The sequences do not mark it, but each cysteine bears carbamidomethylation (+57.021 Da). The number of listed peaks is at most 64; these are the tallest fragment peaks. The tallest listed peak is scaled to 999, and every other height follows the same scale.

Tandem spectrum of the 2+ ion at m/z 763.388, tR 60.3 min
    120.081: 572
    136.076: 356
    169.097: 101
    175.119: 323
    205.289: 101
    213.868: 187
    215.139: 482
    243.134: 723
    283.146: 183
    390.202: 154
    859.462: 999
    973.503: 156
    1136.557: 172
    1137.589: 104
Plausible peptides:
* LEFYNPASSVKDR	0.90
Modifications: none; Intensity explained: 88%; Bonds covered: 5 of 12; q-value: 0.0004; Neutral mass: 1524.761 Da; Residues the ladder does not order: L1-E2, P6-D12
Peak assignments: imm. F = 120.08, imm. Y = 136.08, internal PA = 169.10, y1 = 175.12, a2 = 215.14, b2 = 243.13, b3 = 390.20, y8 = 859.46, y9 = 973.50, y10 = 1136.56

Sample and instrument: The biological source of the sample is Microbacterium sp. LEw-1055. Conditions of this sample: strain: Viu22. enzyme=trypsin. These spectra were measured on Q Exactive HF.